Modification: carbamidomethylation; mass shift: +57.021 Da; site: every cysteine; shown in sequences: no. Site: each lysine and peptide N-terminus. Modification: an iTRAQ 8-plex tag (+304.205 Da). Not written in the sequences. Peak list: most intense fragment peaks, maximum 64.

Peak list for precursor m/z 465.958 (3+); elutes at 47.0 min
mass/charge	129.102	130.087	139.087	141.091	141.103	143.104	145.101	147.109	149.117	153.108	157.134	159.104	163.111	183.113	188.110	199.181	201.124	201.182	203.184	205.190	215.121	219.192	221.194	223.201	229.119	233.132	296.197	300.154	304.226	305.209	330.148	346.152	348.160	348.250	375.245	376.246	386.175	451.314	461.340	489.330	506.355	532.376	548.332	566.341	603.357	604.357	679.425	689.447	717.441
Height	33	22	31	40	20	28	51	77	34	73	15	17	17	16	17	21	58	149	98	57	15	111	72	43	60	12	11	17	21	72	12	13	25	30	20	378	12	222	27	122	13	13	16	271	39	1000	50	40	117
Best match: ALDLLDK
ID confidence: more likely than not, 65%
Other contenders: ALDLIDK [less likely, 35%]
These differ only by I and L, which have the same mass.
Precursor neutral mass: 1394.852 Da
Peak annotations for the first candidate: internal LD-CO (201.124) | internal LD (229.119) | whole tag (305.209) | a1+ (348.250) | b1+ (376.246) | y1+ (451.314) | a2+ (461.340) | b2+ (489.330) | y2-H2O+ (548.332) | y2+ (566.341) | b3+ (604.357) | y3+ (679.425) | a4+ (689.447) | b4+ (717.441)

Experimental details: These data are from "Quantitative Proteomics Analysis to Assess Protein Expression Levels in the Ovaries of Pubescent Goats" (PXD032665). The sample comes from Capra hircus. Sample details: strain: Anhui white goat; material: ovary; itraq mix: prepubertal and pubertal ovaries. The protease used was trypsin. The spectra were recorded on Q Exactive HF.